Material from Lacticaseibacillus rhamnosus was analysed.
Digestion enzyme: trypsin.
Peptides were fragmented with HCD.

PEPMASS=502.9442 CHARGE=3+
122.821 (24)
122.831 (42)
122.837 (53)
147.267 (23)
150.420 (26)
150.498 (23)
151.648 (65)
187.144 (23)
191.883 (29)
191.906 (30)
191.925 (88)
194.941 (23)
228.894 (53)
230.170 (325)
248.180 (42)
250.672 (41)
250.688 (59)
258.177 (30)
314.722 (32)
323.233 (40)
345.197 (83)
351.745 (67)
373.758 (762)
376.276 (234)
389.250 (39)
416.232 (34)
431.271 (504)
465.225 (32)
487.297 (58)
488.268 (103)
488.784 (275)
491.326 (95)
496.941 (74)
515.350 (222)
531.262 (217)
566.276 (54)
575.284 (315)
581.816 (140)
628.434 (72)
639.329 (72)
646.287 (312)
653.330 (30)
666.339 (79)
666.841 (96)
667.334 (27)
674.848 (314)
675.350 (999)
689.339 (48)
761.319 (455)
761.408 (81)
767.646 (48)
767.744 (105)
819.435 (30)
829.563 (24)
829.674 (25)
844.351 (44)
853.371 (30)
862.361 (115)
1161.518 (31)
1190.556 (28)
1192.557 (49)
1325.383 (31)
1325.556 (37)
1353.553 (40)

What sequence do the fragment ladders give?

The precursor at m/z 502.9442 with charge 3+ has a neutral mass of 1505.811 Da.

b ladder, starting at 1.007 for a proton, read from the N-terminus:
b1 345.197: +344.190 = D with the terminal +229.16
b2 416.232: +71.035 = A
b3 531.262: +115.030 = D
b4 646.287: +115.025 = D
b5 761.319: +115.032 = D
b6 862.361: +101.042 = T
From the last b ion to the whole peptide (MH+ - H2O): 626.45 = a gap, not read here

Partial sequence: [+229.1629]-DADDDT<626.45>.

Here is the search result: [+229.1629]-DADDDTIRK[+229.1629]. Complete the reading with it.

The gap of 626.45 is IRK[+229.1629], calculated 626.443.
The peptide's calculated mass is 1505.809 Da.

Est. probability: 0.99
Annotated peaks:
ion	m/z
y4++	373.76
y5++	431.27
b5+	761.32
whole tag	230.17
b4+	646.29
y6++	488.78
y1+	376.28
y2-NH3+	515.35
b3+	531.26
y8++	581.82
b6+	862.36
b1+	345.20
parent-H2O+++	496.94
y3-NH3+	628.43
b8++	566.28
b6-H2O+	844.35
y3++	323.23
b2+	416.23
y3-NH3++	314.72
y2-NH3++	258.18